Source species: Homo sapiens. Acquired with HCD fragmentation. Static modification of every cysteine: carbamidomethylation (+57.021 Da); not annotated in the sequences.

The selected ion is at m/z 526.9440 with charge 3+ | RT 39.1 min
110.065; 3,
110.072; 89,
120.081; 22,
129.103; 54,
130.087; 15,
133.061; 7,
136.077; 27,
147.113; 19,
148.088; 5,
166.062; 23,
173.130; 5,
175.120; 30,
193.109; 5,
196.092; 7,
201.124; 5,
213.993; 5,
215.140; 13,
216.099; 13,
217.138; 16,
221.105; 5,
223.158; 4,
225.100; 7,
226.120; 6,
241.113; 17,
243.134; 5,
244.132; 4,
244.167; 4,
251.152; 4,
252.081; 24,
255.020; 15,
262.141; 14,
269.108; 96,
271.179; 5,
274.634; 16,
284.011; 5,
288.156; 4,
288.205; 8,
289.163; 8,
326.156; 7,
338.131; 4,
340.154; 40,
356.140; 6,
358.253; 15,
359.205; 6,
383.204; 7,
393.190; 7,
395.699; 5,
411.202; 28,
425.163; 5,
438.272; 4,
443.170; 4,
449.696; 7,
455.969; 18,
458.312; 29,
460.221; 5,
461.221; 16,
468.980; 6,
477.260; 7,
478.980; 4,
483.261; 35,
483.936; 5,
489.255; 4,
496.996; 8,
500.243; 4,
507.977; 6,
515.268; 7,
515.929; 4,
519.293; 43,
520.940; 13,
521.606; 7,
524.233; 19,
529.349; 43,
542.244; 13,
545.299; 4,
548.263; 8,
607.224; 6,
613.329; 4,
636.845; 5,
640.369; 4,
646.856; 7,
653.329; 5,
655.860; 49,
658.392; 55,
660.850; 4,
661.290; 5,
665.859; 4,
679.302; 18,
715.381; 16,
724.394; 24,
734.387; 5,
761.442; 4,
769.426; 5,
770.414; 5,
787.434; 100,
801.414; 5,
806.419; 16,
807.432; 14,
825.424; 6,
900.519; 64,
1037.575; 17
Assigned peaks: imm. H at 110.072, y1 at 175.120, int LE-28 at 215.140, int HL-28 at 223.158, int HS at 225.100, a2 at 241.113, int LE at 243.134, int HL at 251.152, b2 at 269.108, y2-17 at 271.179, y2 at 288.205, b3-18 at 338.131, b6^2 at 340.154, b3 at 356.140, int HSSV at 411.202, b4-18 at 425.163, b4 at 443.170, y4 at 458.312, b8^2 at 461.221, y13^3 at 483.261, y9^2 at 519.293, precursor-18^3 at 520.940, b5-18 at 524.233, y5 at 529.349, b5 at 542.244, y12-18^2 at 646.856, y12^2 at 655.860, y6 at 658.392, b6-18 at 661.290, b6 at 679.302, y13-18^2 at 715.381, y13^2 at 724.394, y7-18 at 769.426, y7-17 at 770.414, y7 at 787.434, y8 at 900.519, y9 at 1037.575
Sequences that fit:
1) MHSSVHLEEAGILR, secure
Chemical formula: C67H111N21O21S | Error: +7.4 ppm | Explained intensity: 62% | Observed mass: 1577.810 Da | Residues the ladder does not order: G11-I12